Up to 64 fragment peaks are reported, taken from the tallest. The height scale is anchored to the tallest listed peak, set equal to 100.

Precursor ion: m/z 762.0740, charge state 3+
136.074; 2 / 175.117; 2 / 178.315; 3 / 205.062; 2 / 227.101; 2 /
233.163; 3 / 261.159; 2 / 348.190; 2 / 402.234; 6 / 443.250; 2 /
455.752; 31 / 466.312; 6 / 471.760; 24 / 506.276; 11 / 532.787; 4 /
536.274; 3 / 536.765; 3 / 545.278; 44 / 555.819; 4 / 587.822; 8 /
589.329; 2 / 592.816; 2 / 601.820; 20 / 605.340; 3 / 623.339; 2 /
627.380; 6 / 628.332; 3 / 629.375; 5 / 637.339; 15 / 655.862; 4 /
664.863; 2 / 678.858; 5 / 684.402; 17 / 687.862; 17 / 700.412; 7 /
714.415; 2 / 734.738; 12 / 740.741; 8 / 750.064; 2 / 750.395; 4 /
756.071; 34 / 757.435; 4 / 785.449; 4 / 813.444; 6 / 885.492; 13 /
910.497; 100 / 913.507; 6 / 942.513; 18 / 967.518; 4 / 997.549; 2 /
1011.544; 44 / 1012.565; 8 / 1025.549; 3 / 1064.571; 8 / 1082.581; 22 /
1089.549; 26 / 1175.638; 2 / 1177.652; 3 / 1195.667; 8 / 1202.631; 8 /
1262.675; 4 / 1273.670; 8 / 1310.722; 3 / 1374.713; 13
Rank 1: RPVIYAGQGM[+15.9949]LATPEGPELLR - secure, 99%
Monoisotopic mass: 2283.2045 Da
Cleavages seen: 14 of 20
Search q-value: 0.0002
Observed mass: 2283.200 Da
Marked peaks: y(1) +R = 175.117, y(5) = 627.380, y(6) +G = 684.402, y(7) +E = 813.444, y(8) +P = 910.497, y(8)^2+ = 455.752, y(9) +T = 1011.544, y(9)^2+ = 506.276, y(10) +A = 1082.581, y(11) +L = 1195.667, b(4) = 466.312, b(5) +Y = 629.375, b(6) +A = 700.412, b(7) +G = 757.435, b(8) +Q = 885.492, b(8)^2+ = 443.250, b(9) +G = 942.513, b(9)^2+ = 471.760, b(10) +M[+15.9949] = 1089.549, b(10)^2+ = 545.278, b(11) +L = 1202.631, b(11)^2+ = 601.820, b(12) +A = 1273.670, b(12)^2+ = 637.339, b(13) +T = 1374.713, b(13)^2+ = 687.862, y(10)-H2O^2+ = 532.787, y(11)-H2O = 1177.652, y(11)-H2O^2+ = 589.329, b(10)-CH4SO = 1025.549, b(10)-H2O^2+ = 536.274, b(10)-NH3^2+ = 536.765, b(11)-H2O^2+ = 592.816, b(12)-H2O^2+ = 628.332, b(13)-CH4SO = 1310.722, b(13)-H2O^2+ = 678.858, p-CH4SO^3+ = 740.741, p-H2O^3+ = 756.071, int. GM[+15.9949] = 205.062, int. PE = 227.101, int. IYA = 348.190, immonium Y = 136.074

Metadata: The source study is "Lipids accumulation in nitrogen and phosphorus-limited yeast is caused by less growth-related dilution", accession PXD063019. The study's record names Yarrowia lipolytica and Rhodotorula toruloides. Conditions of this sample: strain: IFO0880; material: cells; method: label-free data-dependent acquisition, Orbitrap Fusion Lumos. The digesting enzyme was trypsin. Fragmentation used: HCD.